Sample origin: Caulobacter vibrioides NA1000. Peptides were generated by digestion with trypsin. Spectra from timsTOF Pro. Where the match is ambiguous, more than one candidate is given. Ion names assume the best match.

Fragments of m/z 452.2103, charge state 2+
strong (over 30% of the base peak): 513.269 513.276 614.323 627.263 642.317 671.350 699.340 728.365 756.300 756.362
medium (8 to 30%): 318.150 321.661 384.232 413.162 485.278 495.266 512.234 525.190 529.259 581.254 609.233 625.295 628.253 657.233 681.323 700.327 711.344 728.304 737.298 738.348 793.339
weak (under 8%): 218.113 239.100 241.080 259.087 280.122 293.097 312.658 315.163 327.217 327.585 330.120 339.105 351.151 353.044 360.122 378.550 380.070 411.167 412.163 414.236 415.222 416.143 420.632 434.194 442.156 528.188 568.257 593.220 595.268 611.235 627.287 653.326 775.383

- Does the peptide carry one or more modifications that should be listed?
  No, none.

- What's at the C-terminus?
  Glutamate (E)

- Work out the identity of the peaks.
  b3 (327.217), b4 (384.232), b5 (513.276), b6 (642.317), b6++ (321.661), b7 (699.340), b8 (756.362), b5-H2O (495.266), b6-NH3 (625.295), b6-H2O++ (312.658), b7-H2O (681.323), b8-H2O (738.348), a5 (485.278), a6 (614.323), a8 (728.365)

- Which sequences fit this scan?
  RLGGEEGGE, 98%

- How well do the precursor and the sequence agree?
  The deviation from the calculated m/z of 452.2120 is -3.7 ppm.

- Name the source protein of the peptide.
  Thiol:disulfide interchange protein dsbA (CCNA_00379, A0A0H3C562), residues 181 to 189.

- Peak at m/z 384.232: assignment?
  Identity of m/z 384.232: b4 - the first 4 residues (RLGG), charge 1+.